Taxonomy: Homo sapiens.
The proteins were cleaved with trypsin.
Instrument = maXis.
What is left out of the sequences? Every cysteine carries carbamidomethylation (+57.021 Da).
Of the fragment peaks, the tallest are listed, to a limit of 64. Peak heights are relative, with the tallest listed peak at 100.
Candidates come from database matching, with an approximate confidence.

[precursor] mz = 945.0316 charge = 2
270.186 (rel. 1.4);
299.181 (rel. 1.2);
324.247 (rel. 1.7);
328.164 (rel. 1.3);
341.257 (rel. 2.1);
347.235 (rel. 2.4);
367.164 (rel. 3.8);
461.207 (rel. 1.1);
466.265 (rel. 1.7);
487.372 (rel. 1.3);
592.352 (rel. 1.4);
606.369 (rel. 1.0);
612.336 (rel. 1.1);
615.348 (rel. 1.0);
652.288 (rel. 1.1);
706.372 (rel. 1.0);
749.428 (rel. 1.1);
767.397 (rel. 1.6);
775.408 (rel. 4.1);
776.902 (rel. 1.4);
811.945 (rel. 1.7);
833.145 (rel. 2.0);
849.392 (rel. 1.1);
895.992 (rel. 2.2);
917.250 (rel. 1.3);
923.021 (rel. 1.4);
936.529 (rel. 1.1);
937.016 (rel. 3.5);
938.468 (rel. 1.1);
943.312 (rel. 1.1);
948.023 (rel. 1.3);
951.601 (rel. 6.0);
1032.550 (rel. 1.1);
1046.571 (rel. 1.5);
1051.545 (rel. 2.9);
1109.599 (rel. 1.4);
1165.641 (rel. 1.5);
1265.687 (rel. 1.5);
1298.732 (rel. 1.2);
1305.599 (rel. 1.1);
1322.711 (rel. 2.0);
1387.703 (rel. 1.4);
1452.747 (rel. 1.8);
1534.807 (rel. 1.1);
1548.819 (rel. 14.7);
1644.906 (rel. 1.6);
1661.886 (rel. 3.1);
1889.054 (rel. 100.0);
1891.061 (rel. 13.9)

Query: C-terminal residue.
Residue: lysine (K).

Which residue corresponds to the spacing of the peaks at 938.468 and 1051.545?
The peaks are 113.077 apart, matching leucine or isoleucine (L/I) with residue mass 113.084.

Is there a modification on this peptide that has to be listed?
No modification to report.

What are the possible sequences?
VKIPEGTILTMDMLTVK
Probability: 0.99
Competing matches: none in contention

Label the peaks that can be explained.
1889.054 -> prec+, 1548.819 -> y14+, 951.601 -> b9+, 1661.886 -> y15+, 1051.545 -> y9+, 347.235 -> y3+, 341.257 -> b3+, 1322.711 -> y12+, 1265.687 -> y11+, 592.352 -> b11++, 936.529 -> prec-NH3++, 938.468 -> y8+, 606.369 -> b6-H2O+, 706.372 -> y6+

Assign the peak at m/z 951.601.
It is b9+ at m/z 951.601: the first 9 residues (VKIPEGTIL), charge 1+.

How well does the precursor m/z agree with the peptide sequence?
Compared with the calculated m/z (945.0279), the error amounts to +3.9 ppm.